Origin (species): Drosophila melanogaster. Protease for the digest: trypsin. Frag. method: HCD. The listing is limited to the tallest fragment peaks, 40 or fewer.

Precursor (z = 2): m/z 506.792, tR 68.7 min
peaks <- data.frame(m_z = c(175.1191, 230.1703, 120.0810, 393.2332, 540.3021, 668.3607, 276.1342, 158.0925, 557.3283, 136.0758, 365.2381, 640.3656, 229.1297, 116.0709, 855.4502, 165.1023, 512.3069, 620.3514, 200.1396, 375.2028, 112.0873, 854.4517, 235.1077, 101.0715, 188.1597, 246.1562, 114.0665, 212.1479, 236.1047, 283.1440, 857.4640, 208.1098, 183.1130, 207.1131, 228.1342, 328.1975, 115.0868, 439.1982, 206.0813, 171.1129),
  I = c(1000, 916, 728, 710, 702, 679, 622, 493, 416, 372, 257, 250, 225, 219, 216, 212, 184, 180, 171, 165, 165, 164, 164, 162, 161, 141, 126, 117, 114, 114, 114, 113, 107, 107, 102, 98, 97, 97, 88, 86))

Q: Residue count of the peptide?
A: 7 amino acid residues.

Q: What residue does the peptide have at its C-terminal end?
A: Arginine (R)

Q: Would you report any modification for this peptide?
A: Yes, this peptide carries a TMT 6/10/11-plex tag on the N-terminus.

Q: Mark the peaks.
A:
- y1, 175.1191
- y6, 620.3514
- b1, 393.2332
- b4, 668.3607
- y1-NH3, 158.0925
- y3-NH3, 328.1975
- a1, 365.2381
- a4, 640.3656
- internal GL, 171.1129
- internal GLG, 228.1342
- internal AFG, 276.1342
- internal FGLG, 375.2028
- R-NH3 immonium, 112.0873
- F immonium, 120.0810
- Y immonium, 136.0758
- tag ion, 230.1703

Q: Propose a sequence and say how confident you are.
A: (tmt)-YAFGLGR
Probability: 85%
Lower-ranked matches: something unlisted, 15%

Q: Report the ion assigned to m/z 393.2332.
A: m/z 393.2332: b1, the first residue (Y), charge 1+.